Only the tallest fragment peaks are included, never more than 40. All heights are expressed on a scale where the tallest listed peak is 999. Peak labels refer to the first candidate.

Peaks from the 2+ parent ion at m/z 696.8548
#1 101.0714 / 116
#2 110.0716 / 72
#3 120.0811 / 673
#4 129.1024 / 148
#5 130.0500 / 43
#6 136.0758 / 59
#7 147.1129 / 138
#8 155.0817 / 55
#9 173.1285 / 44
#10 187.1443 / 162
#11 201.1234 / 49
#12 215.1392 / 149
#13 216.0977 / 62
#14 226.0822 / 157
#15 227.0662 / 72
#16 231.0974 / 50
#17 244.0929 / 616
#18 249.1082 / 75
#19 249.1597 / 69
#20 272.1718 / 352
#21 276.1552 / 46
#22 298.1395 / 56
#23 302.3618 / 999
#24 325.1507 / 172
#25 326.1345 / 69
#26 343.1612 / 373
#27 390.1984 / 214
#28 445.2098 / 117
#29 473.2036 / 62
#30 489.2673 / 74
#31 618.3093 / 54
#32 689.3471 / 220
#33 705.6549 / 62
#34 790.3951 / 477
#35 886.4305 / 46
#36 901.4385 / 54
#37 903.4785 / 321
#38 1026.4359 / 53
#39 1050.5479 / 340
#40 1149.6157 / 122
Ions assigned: 147.1129 (y1 +K) | 276.1552 (y2 +E) | 390.1984 (y3 +N) | 489.2673 (y4 +V) | 618.3093 (y5 +E) | 689.3471 (y6 +A) | 790.3951 (y7 +T) | 903.4785 (y8 +L) | 1050.5479 (y9 +F) | 1149.6157 (y10 +V) | 244.0929 (b2 +QD) | 343.1612 (b3 +V) | 129.1024 (y1-H2O) | 226.0822 (b2-H2O) | 227.0662 (b2-NH3) | 325.1507 (b3-H2O) | 326.1345 (b3-NH3) | 473.2036 (b4-NH3) | 886.4305 (b8-H2O) | 101.0714 (a1) | 216.0977 (a2) | 187.1443 (int LT-CO) | 215.1392 (int LT) | 120.0811 (Imm-F)
Candidate sequences:
- QDVFLTAEVNEK	99%
Modifications: none | Chemical formula: C61H97N15O22 | Error: +1.3 ppm | Matched intensity: 69% | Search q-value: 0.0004 | Neutral mass: 1391.695 Da

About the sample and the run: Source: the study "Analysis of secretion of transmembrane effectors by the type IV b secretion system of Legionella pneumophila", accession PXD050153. Organism(s): Legionella pneumophila. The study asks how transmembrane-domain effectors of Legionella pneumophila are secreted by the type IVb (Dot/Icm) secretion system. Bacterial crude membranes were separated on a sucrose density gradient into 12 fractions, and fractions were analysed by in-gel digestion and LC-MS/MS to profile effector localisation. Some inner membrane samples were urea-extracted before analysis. The digest was prepared with trypsin. Spectra were recorded on Q Exactive using HCD fragmentation.